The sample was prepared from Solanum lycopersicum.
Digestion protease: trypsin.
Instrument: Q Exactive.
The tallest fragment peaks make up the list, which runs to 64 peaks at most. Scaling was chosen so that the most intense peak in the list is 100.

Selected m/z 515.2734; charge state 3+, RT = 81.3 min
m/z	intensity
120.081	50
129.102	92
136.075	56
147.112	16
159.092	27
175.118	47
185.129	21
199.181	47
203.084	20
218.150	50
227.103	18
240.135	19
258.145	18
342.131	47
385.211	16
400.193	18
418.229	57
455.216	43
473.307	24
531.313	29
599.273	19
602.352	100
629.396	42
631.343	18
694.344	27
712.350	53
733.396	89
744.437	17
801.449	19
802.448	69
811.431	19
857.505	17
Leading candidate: EKPEDLVMALAEAK 99%
Modifications: none
Error: +1.3 ppm
Intensity explained: 63%
Cleavages seen: 9 of 13
Taxon: Solanum lycopersicum
Precursor neutral mass: 1542.798 Da
Peak assignments: 129.102 (y1-H2O) | 147.112 (y1) | 185.129 (int AL) | 203.084 (int MA) | 218.150 (y2) | 227.103 (int PE) | 240.135 (b2-H2O) | 258.145 (b2) | 342.131 (int PED) | 385.211 (int ALAE) | 418.229 (y4) | 455.216 (int PEDL) | 531.313 (y5) | 599.273 (b5) | 602.352 (y6) | 694.344 (b6-H2O) | 712.350 (b6) | 733.396 (y7) | 811.431 (b7)